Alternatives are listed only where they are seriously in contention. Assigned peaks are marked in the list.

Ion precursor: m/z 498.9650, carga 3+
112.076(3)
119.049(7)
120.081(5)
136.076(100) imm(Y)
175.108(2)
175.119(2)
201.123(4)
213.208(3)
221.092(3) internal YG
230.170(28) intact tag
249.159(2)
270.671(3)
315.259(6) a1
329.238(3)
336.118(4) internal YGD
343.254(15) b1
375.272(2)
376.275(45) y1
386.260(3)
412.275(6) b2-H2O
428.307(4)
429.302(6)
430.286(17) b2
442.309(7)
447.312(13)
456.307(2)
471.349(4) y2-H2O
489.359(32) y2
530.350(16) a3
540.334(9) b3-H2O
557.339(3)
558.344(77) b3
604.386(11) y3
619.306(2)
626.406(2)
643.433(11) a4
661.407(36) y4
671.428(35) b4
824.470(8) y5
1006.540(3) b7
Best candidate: (tmt)-ISQLYGDLK(tmt)
Confidence: 99%
Mods: a TMT 6/10/11-plex tag on the N-terminus and a TMT 6/10/11-plex tag on K9; Chemical formula: C63[13C]8H117N13[15N]2O19; Precursor error: -8.5 ppm; Backbone bonds with an ion: 8 of 8; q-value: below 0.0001; Precursor neutral mass: 1493.873 Da

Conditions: Sampled organism(s): Equus caballus. Sample details: strain: Warmblood; material: gluteus medius muscle; mixed groups: myofibrillar myopathy and control horses in one TMT10 set; extract: RIPA buffer protein extract, tryptic peptides. Digestion: trypsin. The instrument was Q Exactive HF.